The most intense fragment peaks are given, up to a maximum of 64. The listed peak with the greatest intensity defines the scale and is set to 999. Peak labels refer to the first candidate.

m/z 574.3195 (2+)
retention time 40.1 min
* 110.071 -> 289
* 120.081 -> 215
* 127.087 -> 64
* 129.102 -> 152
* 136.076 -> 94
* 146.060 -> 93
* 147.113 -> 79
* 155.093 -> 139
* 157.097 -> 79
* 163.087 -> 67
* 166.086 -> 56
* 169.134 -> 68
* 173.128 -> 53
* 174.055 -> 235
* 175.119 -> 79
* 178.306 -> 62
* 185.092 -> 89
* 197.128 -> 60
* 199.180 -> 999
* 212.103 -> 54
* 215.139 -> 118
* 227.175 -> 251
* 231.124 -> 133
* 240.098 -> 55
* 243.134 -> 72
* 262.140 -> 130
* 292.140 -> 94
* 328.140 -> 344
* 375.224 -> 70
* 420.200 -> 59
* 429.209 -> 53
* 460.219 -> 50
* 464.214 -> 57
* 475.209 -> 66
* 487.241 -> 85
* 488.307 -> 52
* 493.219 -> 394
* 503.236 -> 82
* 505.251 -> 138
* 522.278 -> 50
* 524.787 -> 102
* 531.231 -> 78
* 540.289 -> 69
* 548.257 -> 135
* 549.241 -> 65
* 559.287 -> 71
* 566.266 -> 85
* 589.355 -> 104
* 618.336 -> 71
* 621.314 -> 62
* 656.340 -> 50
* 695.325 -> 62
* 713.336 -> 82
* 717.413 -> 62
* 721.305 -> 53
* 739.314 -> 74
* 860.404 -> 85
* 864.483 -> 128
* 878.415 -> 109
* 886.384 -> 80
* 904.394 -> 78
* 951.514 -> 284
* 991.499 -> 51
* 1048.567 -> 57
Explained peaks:
147.11  y1 +K
262.14  y2 +D
375.22  y3 +I
488.31  y4 +L
589.36  y5 +T
717.41  y6 +Q
864.48  y7 +F
951.51  y8 +S
1048.57  y9 +P
524.79  y9 2+
197.13  b2 +VP
559.29  b5 +SFQ
129.10  y1-H2O
169.13  a2
120.08  F immonium
Hits:
1. VPSFQTLIDK (99%)
Mods: none; Calculated mass: 1146.6285 Da; Precursor mass error: -3.5 ppm; Matched intensity: 22%; Bonds covered: 9 of 9; Measured neutral mass: 1146.624 Da; Termini: one end was not made by the enzyme; Order not fixed by the main ion series: none

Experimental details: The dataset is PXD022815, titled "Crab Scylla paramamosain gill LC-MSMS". The sample was sourced from Scylla paramamosain. Proteolysis was carried out with trypsin. Instrument = Orbitrap Fusion Lumos; fragmentation = HCD.